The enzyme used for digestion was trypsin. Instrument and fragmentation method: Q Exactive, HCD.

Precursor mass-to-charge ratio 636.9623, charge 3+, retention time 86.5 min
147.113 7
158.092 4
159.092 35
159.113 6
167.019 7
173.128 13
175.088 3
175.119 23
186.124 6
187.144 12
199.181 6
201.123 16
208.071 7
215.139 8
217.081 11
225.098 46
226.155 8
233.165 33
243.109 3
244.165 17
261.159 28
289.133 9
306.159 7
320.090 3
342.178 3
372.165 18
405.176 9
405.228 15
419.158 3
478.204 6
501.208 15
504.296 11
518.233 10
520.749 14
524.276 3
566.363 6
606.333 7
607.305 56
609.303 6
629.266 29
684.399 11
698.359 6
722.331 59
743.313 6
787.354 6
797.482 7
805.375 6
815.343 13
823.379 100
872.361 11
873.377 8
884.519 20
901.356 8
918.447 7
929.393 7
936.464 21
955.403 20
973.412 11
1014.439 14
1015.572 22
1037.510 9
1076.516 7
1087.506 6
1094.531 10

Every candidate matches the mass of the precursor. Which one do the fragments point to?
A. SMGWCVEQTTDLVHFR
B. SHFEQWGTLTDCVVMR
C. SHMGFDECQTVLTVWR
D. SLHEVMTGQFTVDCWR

B, which is SHFEQWGTLTDCVVMR.

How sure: very high, 99%
Annotation: 158.092 y1-NH3, 159.092 immonium W, 175.119 y1, 187.144 TL-CO internal, 215.139 TL internal, 217.081 TD internal, 225.098 b2, 289.133 y2-NH3, 306.159 y2, 320.090 TDC internal, 372.165 b3, 405.176 FEQ internal, 405.228 y3, 419.158 TDCV internal, 478.204 b8-H2O^2+, 501.208 b4, 504.296 y4, 607.305 y5, 629.266 b5, 722.331 y6, 787.354 a6, 805.375 y7-H2O, 815.343 b6, 823.379 y7, 872.361 b7, 918.447 y8-H2O, 936.464 y8, 955.403 b8-H2O, 973.412 b8, 1037.510 y9, 1076.516 y10-H2O, 1094.531 y10